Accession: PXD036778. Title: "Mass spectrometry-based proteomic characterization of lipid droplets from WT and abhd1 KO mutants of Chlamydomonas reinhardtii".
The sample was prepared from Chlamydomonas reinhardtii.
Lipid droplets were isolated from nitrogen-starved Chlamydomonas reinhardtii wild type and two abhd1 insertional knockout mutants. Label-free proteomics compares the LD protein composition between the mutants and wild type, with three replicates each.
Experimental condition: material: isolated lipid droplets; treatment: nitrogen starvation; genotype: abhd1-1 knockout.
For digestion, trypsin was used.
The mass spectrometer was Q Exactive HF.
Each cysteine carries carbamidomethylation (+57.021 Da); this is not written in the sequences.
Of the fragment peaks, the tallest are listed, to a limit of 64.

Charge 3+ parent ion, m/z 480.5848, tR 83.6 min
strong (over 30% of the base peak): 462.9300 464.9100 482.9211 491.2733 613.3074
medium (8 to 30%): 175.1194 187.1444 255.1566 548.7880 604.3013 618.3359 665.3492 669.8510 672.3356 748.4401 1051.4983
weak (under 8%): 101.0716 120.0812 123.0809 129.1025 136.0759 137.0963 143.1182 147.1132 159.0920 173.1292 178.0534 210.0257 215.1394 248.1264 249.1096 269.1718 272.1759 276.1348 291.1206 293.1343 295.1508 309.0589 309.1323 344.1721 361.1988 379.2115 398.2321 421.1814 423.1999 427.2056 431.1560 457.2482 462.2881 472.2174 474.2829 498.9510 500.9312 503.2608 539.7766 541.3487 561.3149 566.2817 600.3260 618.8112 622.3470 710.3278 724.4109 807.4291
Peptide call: TLEDWLVRHDR
Confidence: high
Other contenders: none found
Modified residues: none
Calculated monoisotopic mass: 1438.7317 Da
Precursor mass error: +0.6 ppm
Backbone bonds with an ion: 7 of 10
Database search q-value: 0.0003
Protein match: Uncharacterized protein (CHLRE_09g398700v5, A0A2K3DCZ6)
Position in protein: 303-313
Taxon: Chlamydomonas reinhardtii
Fragment matches:
- 159.0920: imm W
- 175.1194: y1+
- 187.1444: a2+
- 215.1394: b2+
- 398.2321: y6++
- 427.2056: y3+
- 431.1560: int EDW
- 491.2733: y7++
- 539.7766: y8-H2O++
- 548.7880: y8++
- 566.2817: y4-NH3+
- 604.3013: y9-H2O++
- 613.3074: y9++
- 665.3492: y5-NH3+
- 669.8510: y10++